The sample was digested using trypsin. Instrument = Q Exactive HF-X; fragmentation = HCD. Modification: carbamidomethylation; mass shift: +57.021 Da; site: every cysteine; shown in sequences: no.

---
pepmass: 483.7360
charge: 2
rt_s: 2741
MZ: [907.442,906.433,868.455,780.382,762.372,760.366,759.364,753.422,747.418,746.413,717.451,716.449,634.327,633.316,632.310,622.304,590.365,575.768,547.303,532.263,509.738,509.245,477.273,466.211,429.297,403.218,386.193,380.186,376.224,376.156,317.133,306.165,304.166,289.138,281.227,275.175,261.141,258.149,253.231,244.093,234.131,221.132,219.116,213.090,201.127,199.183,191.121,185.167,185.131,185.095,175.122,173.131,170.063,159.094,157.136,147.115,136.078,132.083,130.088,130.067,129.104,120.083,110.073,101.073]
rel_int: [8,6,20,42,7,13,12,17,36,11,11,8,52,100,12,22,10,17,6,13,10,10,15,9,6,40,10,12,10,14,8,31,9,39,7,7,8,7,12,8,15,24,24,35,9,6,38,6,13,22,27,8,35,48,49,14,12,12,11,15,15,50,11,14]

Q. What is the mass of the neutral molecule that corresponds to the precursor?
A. Applying (m/z − 1.00728) × 2 yields 965.457 Da.

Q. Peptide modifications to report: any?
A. No.

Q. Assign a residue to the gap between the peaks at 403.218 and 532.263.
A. A residue mass of 129.043, that of glutamate (E), matches the observed gap of 129.045.

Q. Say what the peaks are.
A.
120.083	imm. F
159.094	imm. W
175.122	y1+
289.138	y2-NH3+
306.165	y2+
386.193	y3-NH3+
403.218	y3+
532.263	y4+
633.316	y5+
762.372	y6-H2O+
780.382	y6+

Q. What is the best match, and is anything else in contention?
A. WFTEPMR (very strong)

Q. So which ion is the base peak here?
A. The peak at m/z 633.316 is y5+: the last 5 residues (TEPMR), charge 1+.

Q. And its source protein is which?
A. DNA polymerase III subunit alpha (CNY62_08770, A0A1D2LZ02, Brochothrix thermosphacta), residues 225 to 231 (other genes whose proteins hold it: 1).

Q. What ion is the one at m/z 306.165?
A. The ion y2+ gives the peak at m/z 306.165; it corresponds to the last 2 residues (MR), charge 1+.

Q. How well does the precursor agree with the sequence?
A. Calculation gives m/z 483.7287, hence an error of +15.0 ppm.